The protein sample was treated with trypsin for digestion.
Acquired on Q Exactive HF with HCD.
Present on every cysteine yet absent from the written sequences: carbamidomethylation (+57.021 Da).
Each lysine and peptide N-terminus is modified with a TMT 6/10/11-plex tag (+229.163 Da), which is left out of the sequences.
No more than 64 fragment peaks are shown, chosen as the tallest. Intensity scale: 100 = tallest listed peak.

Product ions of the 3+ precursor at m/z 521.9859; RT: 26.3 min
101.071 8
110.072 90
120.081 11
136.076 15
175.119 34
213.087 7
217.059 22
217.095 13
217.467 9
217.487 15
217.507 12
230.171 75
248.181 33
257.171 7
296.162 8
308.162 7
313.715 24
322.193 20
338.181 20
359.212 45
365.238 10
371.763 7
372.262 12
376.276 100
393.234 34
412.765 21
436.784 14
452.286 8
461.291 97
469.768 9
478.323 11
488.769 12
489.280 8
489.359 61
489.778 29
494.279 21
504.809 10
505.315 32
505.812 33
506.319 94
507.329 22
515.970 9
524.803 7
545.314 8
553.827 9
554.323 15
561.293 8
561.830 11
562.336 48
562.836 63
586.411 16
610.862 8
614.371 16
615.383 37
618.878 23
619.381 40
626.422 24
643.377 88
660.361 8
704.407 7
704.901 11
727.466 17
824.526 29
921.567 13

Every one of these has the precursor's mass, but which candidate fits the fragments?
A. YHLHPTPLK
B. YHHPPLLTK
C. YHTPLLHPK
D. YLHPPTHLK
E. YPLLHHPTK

D; YLHPPTHLK.

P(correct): 99%
Explained peaks:
ion	m/z
y1	376.276
y6++	461.291
b2	506.319
H immonium	110.072
b3	643.377
cleaved tag	230.171
y2	489.359
a3	615.383
b1	393.234
y5	824.526
y3	626.422
y3++	313.715
y5++	412.765
b3++	322.193
y4	727.466
Y immonium	136.076
y6	921.567
a2	478.323
a1	365.238
b6++	469.768
y6-H2O++	452.286
internal-PPT	296.162